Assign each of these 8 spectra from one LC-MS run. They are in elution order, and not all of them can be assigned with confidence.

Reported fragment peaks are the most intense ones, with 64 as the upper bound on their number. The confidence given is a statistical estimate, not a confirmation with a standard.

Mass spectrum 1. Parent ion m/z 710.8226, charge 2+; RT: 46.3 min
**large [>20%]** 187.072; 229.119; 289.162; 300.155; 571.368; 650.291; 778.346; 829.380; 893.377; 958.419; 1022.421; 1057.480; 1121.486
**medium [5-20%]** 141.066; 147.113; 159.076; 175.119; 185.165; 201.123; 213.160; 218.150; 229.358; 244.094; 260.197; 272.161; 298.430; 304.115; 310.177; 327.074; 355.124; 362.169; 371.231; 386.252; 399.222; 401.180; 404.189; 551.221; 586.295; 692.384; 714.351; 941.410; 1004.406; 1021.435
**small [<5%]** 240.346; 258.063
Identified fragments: 175.119 = y1 | 289.162 = y2 | 404.189 = y3 | 551.221 = y4 | 650.291 = y5 | 778.346 = y6 | 893.377 = y7 | 1022.421 = y8 | 1121.486 = y9 | 187.072 = b2 | 300.155 = b3 | 399.222 = b4 | 586.295 = y5-64 | 714.351 = y6-64 | 829.380 = y7-64 | 958.419 = y8-64 | 1004.406 = y8-18 | 159.076 = a2 | 272.161 = a3 | 371.231 = a4 | 185.165 = internal IV-28 | 201.123 = internal DI-28 | 213.160 = internal IV | 229.119 = internal DI | 244.094 = internal N(deam)Q
Sequences that fit:
1. ADIVEN(deam)QVM(ox)DNR | 98%
Modified residues: deamidation on N6 and oxidation on M9
Matched intensity: 77%
Bonds covered: 10 of 11

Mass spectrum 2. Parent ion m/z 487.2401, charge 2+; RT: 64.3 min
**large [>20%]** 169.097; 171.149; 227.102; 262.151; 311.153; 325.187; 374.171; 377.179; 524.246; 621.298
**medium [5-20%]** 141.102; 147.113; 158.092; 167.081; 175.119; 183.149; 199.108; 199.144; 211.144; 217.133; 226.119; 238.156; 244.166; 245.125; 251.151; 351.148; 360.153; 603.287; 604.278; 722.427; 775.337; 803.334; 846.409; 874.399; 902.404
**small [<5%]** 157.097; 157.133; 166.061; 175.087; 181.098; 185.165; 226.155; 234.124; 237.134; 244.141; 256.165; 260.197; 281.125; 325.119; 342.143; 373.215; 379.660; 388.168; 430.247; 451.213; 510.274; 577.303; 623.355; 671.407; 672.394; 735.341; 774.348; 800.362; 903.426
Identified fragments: 175.119 = y1 | 262.151 = y2 | 377.179 = y3 | 524.246 = y4 | 621.298 = y5 | 311.153 = y5^2+ | 775.337 = y7 | 388.168 = y7^2+ | 874.399 = y8 | 199.144 = b2 | 256.165 = b3 | 158.092 = y1-17 | 244.141 = y2-18 | 245.125 = y2-17 | 360.153 = y3-17 | 603.287 = y5-18 | 604.278 = y5-17 | 351.148 = y6-17^2+ | 379.660 = y7-17^2+ | 238.156 = b3-18 | 171.149 = a2 | 157.097 = internal VG | 342.143 = internal N(-nh3)PF
Sequences that fit:
1. VVGN(-nh3)PFDSR | 70%

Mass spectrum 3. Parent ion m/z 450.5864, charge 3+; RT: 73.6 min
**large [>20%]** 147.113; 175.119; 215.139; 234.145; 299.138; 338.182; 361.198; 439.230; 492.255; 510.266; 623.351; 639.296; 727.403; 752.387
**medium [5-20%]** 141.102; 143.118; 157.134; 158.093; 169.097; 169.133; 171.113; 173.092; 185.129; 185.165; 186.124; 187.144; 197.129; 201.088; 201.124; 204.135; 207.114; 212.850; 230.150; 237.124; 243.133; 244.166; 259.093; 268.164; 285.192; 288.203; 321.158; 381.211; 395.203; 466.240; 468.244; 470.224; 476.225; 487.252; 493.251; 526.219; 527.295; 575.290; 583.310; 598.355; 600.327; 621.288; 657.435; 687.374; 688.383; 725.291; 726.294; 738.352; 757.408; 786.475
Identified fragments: 175.119 = y1 | 338.182 = y2 | 439.230 = y3 | 510.266 = y4 | 623.351 = y5 | 752.387 = y6 | 285.192 = b2 | 598.355 = b5 | 727.403 = b6 | 158.093 = y1-17 | 321.158 = y2-17 | 492.255 = y4-18 | 268.164 = b2-17
Sequences that fit:
1. VK(cam)LEAEIATYR | 45%
2. (cam)-VKLEAEIATYR | 30%
The peaks do not settle the modification site.

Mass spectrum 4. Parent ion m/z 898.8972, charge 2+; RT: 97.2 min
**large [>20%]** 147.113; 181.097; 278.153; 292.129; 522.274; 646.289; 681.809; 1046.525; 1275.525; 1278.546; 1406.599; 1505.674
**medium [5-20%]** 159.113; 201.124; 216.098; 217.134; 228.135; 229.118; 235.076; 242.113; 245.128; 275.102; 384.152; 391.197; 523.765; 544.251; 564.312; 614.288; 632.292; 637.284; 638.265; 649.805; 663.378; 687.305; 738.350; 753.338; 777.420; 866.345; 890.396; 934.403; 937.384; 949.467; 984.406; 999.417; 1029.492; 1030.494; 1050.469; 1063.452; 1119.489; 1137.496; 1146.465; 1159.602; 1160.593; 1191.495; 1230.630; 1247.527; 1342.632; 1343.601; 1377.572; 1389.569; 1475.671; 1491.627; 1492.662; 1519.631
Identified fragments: 147.113 = y1 | 278.153 = y2 | 522.274 = y4 | 1063.452 = y8 | 1278.546 = y10 | 1406.599 = y11 | 1505.674 = y12 | 753.338 = y12^2+ | 292.129 = b2 | 391.197 = b3 | 999.417 = b8 | 1275.525 = b10 | 1519.631 = b12 | 1389.569 = y11-17 | 275.102 = b2-17 | 1247.527 = a10 | 216.098 = internal QS | 217.134 = internal PF-28 | 228.135 = internal QV | 245.128 = internal PF
Sequences that fit:
1. YQVQSQENFEPFMK + a sodium ion in place of a proton (+21.982 Da) (site open) | 90%
Source protein: Fatty acid-binding protein, liver (Fabp1, P02692)
Protein positions: 7-20

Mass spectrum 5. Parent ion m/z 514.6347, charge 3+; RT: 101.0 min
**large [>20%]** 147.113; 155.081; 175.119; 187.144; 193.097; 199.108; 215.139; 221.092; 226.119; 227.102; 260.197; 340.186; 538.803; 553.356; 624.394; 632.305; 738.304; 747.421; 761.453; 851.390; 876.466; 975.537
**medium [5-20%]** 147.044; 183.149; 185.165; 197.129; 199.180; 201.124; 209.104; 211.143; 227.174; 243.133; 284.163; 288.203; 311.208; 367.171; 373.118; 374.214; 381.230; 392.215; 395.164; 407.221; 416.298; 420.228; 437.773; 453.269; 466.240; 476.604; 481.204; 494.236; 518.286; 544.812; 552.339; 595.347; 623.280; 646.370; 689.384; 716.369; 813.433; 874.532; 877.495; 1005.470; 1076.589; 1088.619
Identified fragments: 147.113 = y1 | 260.197 = y2 | 518.286 = y4 | 646.370 = y5 | 747.421 = y6 | 374.214 = y6^2+ | 876.466 = y7 | 975.537 = y8 | 1088.619 = y9 | 544.812 = y9^2+ | 476.604 = y12^3+ | 211.143 = b2 | 340.186 = b3 | 453.269 = b4 | 877.495 = b8-18 | 689.384 = b12-17^2+ | 183.149 = a2 | 552.339 = internal PEILV
Sequences that fit:
1. LPEILVETKEELK with an M+1 precursor | 99%
Modified residues: none
Matched intensity: 25%
Bonds covered: 11 of 12
Source protein: D-lactate dehydrogenase (cytochrome) (Ldhd, A0ABK0LS46)
Protein positions: 391-403

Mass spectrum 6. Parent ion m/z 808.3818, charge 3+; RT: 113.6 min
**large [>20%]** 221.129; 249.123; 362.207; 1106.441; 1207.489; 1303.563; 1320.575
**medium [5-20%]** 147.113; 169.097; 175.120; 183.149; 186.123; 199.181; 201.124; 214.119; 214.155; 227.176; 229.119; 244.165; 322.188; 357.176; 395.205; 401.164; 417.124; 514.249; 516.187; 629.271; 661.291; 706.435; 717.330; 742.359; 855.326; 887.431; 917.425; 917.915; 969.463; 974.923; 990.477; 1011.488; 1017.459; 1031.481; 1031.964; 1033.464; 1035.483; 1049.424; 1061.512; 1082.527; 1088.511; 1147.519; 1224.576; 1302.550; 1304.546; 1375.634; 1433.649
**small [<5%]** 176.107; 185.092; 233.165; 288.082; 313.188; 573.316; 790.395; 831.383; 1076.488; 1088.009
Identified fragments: 175.120 = y1 | 395.205 = y3 | 1049.424 = y8 | 1106.441 = y9 | 1207.489 = y10 | 1320.575 = y11 | 1433.649 = y12 | 717.330 = y12^2+ | 831.383 = y14^2+ | 917.425 = y16^2+ | 974.923 = y17^2+ | 1031.481 = y18^2+ | 1088.009 = y19^2+ | 249.123 = b2 | 362.207 = b3 | 990.477 = b9 | 1302.550 = y11-18 | 1303.563 = y11-17 | 221.129 = a2 | 199.181 = internal LL-28 | 201.124 = internal LD-28 | 227.176 = internal LL | 229.119 = internal LD | 288.082 = internal DGD | 401.164 = internal LDGD | 417.124 = internal DGDE | 1088.511 = y19^2+ isotope
Sequences that fit:
1. TFLLDGDEVIITGH(cam)C(cam)QGDGYR | 70%

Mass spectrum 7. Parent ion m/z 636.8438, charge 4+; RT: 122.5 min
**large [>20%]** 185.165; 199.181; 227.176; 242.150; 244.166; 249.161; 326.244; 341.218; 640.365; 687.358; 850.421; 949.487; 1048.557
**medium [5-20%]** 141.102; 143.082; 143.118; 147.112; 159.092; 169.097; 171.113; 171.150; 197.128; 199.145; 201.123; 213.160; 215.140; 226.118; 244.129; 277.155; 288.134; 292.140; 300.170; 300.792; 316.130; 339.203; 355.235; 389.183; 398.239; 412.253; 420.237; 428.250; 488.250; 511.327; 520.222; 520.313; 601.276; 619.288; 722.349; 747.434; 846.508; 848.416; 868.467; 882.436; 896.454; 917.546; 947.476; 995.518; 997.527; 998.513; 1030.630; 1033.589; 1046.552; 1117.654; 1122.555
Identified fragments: 147.112 = y1 | 244.166 = y2 | 341.218 = y3 | 171.113 = y3^2+ | 412.253 = y4 | 511.327 = y5 | 640.365 = y6 | 868.467 = y8 | 997.527 = y9 | 143.082 = b2 | 242.150 = b3 | 355.235 = b4 | 896.454 = b15^2+ | 420.237 = internal PH(cam)K | 159.092 = immonium W
Sequences that fit:
1. AAVLWEPH(cam)KPFTIEDIEVAPPK | 35%
2. AAVLWEPHK(cam)PFTIEDIEVAPPK | 30%
The peaks do not settle the modification site.

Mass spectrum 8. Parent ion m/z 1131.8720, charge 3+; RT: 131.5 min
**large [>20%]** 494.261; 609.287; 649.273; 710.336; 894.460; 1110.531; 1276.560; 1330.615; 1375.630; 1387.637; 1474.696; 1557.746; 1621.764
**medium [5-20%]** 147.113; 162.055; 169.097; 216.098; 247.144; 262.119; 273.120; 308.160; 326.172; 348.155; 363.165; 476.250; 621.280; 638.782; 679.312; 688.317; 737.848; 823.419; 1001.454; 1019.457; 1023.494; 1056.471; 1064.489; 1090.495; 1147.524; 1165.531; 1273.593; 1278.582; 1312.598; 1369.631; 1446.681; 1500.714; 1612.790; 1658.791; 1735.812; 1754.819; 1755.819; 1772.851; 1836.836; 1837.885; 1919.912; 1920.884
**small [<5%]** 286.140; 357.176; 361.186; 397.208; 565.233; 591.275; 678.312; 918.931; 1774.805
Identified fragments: -
Sequences that fit: no peptide assigned

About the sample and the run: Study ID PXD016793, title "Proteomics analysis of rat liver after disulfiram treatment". The sample was taken from Rattus norvegicus. Experimental condition: strain: Sprague-Dawley; material: liver; treatment: disulfiram; dose: 100 mg/kg body weight; medium: standard diet; time: 12 weeks. Protein digestion was performed with trypsin. Precursors were fragmented using HCD; instrument: Q Exactive.